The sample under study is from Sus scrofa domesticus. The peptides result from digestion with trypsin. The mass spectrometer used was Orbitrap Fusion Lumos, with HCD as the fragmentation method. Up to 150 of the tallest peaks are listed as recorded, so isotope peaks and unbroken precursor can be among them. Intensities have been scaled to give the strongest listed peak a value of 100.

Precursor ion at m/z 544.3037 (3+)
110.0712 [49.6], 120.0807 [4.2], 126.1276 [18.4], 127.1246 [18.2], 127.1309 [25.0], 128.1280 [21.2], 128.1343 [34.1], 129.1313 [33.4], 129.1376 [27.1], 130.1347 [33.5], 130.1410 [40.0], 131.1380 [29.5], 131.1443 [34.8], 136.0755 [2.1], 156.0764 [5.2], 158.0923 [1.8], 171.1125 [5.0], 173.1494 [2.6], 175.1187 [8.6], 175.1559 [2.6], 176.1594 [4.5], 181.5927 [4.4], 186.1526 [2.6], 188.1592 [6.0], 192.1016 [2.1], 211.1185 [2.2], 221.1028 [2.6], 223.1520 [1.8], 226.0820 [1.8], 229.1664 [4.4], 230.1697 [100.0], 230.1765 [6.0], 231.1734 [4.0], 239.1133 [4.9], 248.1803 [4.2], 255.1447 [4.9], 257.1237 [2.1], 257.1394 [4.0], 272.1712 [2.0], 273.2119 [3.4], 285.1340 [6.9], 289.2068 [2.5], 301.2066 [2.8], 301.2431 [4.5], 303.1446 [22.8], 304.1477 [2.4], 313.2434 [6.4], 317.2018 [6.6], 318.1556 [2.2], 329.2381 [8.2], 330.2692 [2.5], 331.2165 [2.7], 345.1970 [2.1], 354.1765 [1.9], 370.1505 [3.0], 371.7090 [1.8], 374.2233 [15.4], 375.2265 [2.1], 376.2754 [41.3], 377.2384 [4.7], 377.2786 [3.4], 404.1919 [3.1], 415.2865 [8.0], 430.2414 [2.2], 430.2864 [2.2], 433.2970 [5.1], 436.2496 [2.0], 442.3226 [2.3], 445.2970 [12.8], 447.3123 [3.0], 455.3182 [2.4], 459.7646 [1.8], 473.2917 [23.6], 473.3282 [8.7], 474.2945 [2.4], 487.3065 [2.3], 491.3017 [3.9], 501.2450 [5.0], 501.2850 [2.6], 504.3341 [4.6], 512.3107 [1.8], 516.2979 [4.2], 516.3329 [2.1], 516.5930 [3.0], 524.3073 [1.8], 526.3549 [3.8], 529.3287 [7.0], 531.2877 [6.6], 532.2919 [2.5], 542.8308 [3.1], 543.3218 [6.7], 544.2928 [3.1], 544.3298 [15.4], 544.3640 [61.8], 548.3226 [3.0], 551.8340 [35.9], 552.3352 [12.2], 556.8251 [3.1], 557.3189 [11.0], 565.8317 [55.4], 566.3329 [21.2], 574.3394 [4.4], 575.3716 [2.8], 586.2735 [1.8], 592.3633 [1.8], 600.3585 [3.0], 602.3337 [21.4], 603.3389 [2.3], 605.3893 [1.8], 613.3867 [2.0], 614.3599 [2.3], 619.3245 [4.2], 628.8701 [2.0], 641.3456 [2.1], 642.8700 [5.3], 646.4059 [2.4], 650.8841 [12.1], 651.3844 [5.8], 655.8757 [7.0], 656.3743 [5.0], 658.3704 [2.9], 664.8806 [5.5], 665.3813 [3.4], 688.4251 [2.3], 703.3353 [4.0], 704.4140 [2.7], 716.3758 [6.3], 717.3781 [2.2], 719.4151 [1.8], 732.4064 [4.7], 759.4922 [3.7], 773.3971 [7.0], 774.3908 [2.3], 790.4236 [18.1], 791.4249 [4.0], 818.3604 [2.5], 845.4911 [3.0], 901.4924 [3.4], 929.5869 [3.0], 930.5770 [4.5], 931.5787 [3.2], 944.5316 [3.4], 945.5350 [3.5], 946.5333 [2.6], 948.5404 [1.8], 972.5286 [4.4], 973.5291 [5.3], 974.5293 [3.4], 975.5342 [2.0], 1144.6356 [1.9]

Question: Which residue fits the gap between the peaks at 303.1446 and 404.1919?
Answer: For a gap of 101.0473, the match is threonine (T), with residue mass 101.0477.

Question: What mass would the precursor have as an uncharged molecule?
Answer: 1629.889 Da, found by subtracting 1.00728 from the m/z and multiplying the difference by 3.

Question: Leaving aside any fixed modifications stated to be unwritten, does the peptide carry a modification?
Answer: Yes, this peptide has a TMT 6/10/11-plex tag on the N-terminus and a TMT 6/10/11-plex tag on K7.

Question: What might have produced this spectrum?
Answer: {"[TMT6plex]-SGVENGK[TMT6plex]PTHF": 0.99}

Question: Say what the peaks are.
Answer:
303.1446: y2
404.1919: y3
501.2450: y4
317.2018: b1
374.2233: b2
473.2917: b3
602.3337: b4
716.3758: b5
773.3971: b6
565.8317: b7^2+
614.3599: b8^2+
664.8806: b9^2+
285.1340: y2-18
556.8251: b7-18^2+
557.3189: b7-17^2+
655.8757: b9-18^2+
289.2068: a1
445.2970: a3
574.3394: a4
529.3287: int NGK[TMT6plex]
613.3867: int GK[TMT6plex]PT
658.3704: int ENGK[TMT6plex]
110.0712: Imm-H
120.0807: Imm-F
230.1697: whole tag
126.1276: reporter ion
127.1246: reporter ion
127.1309: reporter ion
128.1280: reporter ion
128.1343: reporter ion
129.1313: reporter ion
129.1376: reporter ion
130.1347: reporter ion
130.1410: reporter ion
131.1380: reporter ion
131.1443: reporter ion
231.1734: whole tag 13C
304.1477: y2 13C
375.2265: b2 13C
474.2945: b3 13C
566.3329: b7^2+ 13C
603.3389: b4 13C
656.3743: b9-18^2+ 13C
665.3813: b9^2+ 13C
717.3781: b5 13C

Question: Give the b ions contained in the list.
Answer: b1, b2, b3, b4, b5, b6, b7, b8 and b9.

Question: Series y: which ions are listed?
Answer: y2, y3 and y4.